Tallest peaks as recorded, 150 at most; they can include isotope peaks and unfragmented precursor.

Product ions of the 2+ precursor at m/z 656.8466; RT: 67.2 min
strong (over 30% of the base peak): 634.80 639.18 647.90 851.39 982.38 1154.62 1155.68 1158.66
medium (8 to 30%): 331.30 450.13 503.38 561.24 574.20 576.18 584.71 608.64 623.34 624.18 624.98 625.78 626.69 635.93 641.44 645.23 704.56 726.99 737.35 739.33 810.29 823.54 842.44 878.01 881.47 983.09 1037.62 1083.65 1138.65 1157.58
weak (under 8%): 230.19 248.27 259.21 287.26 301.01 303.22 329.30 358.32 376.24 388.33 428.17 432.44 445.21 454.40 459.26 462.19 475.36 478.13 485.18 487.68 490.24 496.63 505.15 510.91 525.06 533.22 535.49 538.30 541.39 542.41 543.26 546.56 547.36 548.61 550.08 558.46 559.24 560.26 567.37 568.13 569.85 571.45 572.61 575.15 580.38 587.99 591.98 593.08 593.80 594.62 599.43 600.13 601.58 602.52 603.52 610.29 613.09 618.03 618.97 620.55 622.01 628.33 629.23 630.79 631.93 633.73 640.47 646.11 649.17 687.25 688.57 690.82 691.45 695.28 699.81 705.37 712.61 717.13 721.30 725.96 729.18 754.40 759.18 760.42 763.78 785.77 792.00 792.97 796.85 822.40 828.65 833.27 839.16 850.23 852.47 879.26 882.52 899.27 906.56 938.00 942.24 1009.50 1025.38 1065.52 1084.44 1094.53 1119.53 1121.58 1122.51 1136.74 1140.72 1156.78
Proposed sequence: [+229.1629]-TTAAYNWTR 0.99
Bond coverage: 8 of 8; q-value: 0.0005; Measured neutral mass: 1311.679 Da; Order not fixed by the main ion series: none
Ions assigned: 303.22 (a1) | 331.30 (b1) | 462.19 (y3) | 475.36 (a3) | 503.38 (b3) | 574.20 (b4) | 575.15 (b4 13C) | 576.18 (y4) | 647.90 (precursor-H2O²⁺) | 737.35 (b5) | 739.33 (y5) | 810.29 (y6) | 851.39 (b6) | 852.47 (b6 13C) | 881.47 (y7) | 882.52 (y7 13C) | 982.38 (y8) | 1037.62 (b7) | 1138.65 (b8)

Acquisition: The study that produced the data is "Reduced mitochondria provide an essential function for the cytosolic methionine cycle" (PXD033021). Derived from Paratrimastix pyriformis. Sample details: material: cells; tmt channels: differential centrifugation subcellular fractions (LOPIT). Digestion enzyme: trypsin. Peptides were fragmented with CID and the spectra were recorded on Orbitrap Fusion. Fragment tolerance: 0.5 m/z.